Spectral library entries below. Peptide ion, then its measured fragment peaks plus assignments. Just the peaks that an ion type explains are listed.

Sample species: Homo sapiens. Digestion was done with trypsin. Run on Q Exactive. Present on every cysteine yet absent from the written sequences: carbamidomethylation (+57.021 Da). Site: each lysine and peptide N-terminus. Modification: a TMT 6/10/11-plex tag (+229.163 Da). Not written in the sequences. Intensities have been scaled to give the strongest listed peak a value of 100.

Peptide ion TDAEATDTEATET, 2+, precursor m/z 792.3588
120.0652 7 y1
145.0968 5 int(AT-CO)
155.0809 15 int(AT-H2O)
173.0916 13 int(AT)
187.0708 5 int(DA)
189.0866 5 int(TD-CO)
199.0711 9 int(TD-H2O)
217.0816 13 int(TD)
230.1697 37 cleaved tag
231.0970 44 y2-H2O
303.2230 4 a1
331.2176 7 b1
332.1454 7 y3-H2O
446.2434 45 b2
517.2808 37 b3
618.3306 16 a4
646.3231 100 b4
689.3660 10 a5
699.3489 6 b5-H2O
717.3594 73 b5
790.4124 7 a6
800.3981 8 b6-H2O
818.4084 20 b6
915.4271 7 b7-H2O
933.4346 67 b7
1006.4877 4 a8
1016.4653 17 b8-H2O
1034.4835 11 b8
1145.5092 4 b9-H2O
1163.5234 10 b9
1234.5690 5 b10
Confidence: confident, 99%

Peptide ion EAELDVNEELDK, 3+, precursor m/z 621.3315
187.1074 5 int(DV-CO)
201.1229 2 int(LD-CO)
214.1175 4 int(VN)
215.1022 3 int(DV)
216.0970 3 int(NE-CO)
226.0817 7 int(NE-H2O)
229.1174 4 int(LD)
230.1696 39 cleaved tag
244.0921 7 int(NE)
331.2169 5 a1
359.2115 13 b1
376.2745 47 y1
402.2544 3 a2
430.2485 13 b2
491.3012 39 y2
531.2965 9 a3
559.2910 44 b3
604.3848 24 y3
644.3793 4 a4
654.3646 2 b4-H2O
672.3741 16 b4
715.4169 7 y4-H2O
733.4269 11 y4
769.3889 4 b5-H2O
787.4007 100 b5
844.4620 2 y5-H2O
862.4713 4 y5
886.4680 10 b6
1000.5138 5 b7
Confidence: confident, 99%

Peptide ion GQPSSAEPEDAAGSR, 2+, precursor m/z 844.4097
158.0916 18 y1-NH3
175.1184 27 y1
230.1696 61 cleaved tag
245.1239 14 y2-NH3
287.1914 64 b1
302.1457 12 y3-NH3
319.1733 17 y3
342.1288 23 int(PED)
387.2532 65 a2
415.2491 63 b2
461.2451 100 y5
576.2719 15 y6
757.4041 14 b6
802.3692 36 y8
886.4440 26 b7
Confidence: confident, 99%